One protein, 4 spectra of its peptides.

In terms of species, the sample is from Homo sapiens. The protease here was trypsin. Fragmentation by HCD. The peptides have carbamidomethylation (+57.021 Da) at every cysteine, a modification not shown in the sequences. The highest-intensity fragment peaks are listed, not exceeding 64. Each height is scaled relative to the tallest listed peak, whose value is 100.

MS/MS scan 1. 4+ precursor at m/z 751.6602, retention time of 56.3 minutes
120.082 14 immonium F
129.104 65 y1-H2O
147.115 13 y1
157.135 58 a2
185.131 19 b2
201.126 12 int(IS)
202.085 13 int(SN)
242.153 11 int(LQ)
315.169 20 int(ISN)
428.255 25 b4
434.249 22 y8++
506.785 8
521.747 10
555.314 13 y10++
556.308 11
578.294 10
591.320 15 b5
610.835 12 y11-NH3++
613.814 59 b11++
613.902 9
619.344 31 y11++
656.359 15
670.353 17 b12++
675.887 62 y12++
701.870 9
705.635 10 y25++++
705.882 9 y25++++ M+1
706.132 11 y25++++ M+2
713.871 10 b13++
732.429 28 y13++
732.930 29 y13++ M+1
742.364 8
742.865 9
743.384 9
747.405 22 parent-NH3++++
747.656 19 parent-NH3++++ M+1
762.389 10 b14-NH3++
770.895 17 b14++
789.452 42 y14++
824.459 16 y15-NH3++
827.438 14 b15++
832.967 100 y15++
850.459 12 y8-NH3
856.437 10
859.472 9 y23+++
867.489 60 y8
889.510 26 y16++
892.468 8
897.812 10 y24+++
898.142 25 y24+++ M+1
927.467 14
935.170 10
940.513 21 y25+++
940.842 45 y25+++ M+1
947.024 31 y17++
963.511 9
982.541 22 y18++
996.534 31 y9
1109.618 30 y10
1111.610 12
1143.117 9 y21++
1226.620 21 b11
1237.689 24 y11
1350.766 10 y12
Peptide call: ALKDYKSSFADISNLLQIEPRNGPAQK
Match probability: 99%

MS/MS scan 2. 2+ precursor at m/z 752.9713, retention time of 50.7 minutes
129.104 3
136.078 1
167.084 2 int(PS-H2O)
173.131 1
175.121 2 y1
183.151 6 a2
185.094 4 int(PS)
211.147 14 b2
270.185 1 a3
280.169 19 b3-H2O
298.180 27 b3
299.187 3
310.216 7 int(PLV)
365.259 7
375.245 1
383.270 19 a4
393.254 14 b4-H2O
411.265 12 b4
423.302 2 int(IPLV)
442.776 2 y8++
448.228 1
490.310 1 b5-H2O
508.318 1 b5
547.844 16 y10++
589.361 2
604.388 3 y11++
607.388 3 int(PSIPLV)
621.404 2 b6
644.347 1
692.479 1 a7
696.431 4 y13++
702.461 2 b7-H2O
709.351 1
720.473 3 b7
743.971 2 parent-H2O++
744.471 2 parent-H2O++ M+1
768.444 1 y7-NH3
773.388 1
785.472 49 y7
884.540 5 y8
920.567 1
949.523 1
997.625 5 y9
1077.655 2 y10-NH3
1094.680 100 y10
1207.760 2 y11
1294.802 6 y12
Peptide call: LPSIPLVPVSAQKR
Match probability: 99%

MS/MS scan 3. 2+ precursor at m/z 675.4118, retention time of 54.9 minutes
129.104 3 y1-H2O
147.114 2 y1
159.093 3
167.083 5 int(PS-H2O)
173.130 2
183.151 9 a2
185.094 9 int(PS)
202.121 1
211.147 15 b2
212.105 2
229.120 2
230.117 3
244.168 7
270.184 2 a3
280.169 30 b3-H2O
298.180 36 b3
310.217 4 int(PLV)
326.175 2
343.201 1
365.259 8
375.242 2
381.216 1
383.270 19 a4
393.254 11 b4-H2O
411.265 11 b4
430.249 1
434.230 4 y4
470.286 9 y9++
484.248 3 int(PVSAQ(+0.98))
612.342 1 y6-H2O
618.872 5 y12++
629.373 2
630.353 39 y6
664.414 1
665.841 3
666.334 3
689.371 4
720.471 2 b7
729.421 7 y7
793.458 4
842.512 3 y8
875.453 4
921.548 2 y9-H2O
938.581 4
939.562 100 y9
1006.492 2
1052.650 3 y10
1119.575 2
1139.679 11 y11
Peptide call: LPSIPLVPVSAQ(+0.98)K
Match probability: 99%

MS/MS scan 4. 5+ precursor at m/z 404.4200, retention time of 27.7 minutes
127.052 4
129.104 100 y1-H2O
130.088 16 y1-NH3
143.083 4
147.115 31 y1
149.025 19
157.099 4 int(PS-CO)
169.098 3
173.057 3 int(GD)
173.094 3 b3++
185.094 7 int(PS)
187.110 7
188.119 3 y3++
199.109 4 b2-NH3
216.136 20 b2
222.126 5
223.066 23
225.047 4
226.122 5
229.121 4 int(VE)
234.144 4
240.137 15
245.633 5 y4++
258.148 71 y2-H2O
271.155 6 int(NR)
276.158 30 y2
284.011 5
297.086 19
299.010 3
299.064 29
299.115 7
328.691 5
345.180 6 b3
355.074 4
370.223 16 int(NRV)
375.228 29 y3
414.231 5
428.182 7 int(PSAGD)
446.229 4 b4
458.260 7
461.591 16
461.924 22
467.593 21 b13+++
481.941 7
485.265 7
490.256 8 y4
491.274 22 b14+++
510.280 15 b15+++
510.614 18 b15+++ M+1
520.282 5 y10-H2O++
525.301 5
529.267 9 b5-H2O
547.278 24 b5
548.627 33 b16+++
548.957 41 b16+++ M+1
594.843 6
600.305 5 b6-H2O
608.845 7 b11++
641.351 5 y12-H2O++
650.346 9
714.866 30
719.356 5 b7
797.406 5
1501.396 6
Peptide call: SKETTATKNRVPSAGDVEK
Match probability: 99%

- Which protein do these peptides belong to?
  Mitochondrial import receptor subunit TOM34 (TOMM34, Q15785).

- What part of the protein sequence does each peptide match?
  LPSIPLVPVSAQK (144-156), LPSIPLVPVSAQKR (144-157), SKETTATKNRVPSAGDVEK (174-192), ALKDYKSSFADISNLLQIEPRNGPAQK (273-299).

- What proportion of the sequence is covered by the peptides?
  They cover 60 of 309 residues (19%).